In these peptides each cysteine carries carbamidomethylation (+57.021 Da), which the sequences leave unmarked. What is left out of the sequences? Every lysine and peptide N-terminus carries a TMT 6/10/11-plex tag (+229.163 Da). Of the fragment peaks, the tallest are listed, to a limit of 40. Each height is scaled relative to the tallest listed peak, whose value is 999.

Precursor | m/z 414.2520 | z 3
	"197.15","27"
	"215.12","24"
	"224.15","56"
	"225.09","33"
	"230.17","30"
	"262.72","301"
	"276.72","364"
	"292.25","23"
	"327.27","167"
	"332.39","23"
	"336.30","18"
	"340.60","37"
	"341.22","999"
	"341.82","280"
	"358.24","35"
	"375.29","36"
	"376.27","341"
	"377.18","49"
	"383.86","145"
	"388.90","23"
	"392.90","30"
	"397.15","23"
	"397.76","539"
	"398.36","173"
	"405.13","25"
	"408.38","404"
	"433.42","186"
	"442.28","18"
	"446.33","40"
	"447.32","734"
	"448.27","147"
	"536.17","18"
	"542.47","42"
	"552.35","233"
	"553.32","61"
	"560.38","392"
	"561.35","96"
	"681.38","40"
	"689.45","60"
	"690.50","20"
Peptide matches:
- QGHELAK (0.99)
Modified residues: only the fixed ones
Formula: C49[13C]8H95N13[15N]2O15
Calculated monoisotopic mass: 1239.7341 Da
Measured neutral mass: 1239.734 Da
Order not fixed by the main ion series: Q1-H3
Ion assignments:
	"197.15","27" <?>
	"215.12","24" <?>
	"224.15","56" <y2++>
	"225.09","33" <?>
	"230.17","30" <?>
	"262.72","301" <?>
	"276.72","364" <b3++>
	"292.25","23" <?>
	"327.27","167" <?>
	"332.39","23" <?>
	"336.30","18" <?>
	"340.60","37" <?>
	"341.22","999" <b4++>
	"341.82","280" <?>
	"358.24","35" <?>
	"375.29","36" <?>
	"376.27","341" <y1>
	"377.18","49" <y1 isotope>
	"383.86","145" <?>
	"388.90","23" <?>
	"392.90","30" <?>
	"397.15","23" <?>
	"397.76","539" <b5++>
	"398.36","173" <?>
	"405.13","25" <?>
	"408.38","404" <p-H2O+++>
	"433.42","186" <b6++ or y6-H2O++>
	"442.28","18" <?>
	"446.33","40" <?>
	"447.32","734" <y2>
	"448.27","147" <y2 isotope>
	"536.17","18" <?>
	"542.47","42" <y3-H2O>
	"552.35","233" <b3>
	"553.32","61" <b3 isotope>
	"560.38","392" <y3>
	"561.35","96" <y3 isotope>
	"681.38","40" <b4>
	"689.45","60" <y4>
	"690.50","20" <y4 isotope>

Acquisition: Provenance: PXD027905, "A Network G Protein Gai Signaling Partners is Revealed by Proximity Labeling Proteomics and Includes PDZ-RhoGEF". Species: Homo sapiens. Proteins were proteolysed with trypsin. Acquisition: CID on Orbitrap Fusion. The fragment scans are low resolution (about ±0.5 m/z).